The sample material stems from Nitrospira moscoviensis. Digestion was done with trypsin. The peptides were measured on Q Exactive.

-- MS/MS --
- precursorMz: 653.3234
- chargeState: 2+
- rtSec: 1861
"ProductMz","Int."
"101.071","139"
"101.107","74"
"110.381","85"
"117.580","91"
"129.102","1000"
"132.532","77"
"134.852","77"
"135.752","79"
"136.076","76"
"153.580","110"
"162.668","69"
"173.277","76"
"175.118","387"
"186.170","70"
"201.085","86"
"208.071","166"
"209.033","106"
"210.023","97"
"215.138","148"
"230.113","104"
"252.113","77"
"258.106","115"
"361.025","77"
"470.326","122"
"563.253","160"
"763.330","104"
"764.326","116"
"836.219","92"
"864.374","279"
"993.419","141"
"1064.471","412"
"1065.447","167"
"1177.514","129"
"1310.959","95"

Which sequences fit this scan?
KLAETAEAMADR
Certainty: 99%

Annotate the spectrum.
175.118 y1, 563.253 y5, 763.330 y7, 864.374 y8, 993.419 y9, 101.107 a1

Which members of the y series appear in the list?
y1, y5, y7, y8 and y9.

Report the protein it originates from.
Uncharacterized protein (NITMOv2_2530, A0A0K2GDC5), residues 102 to 113.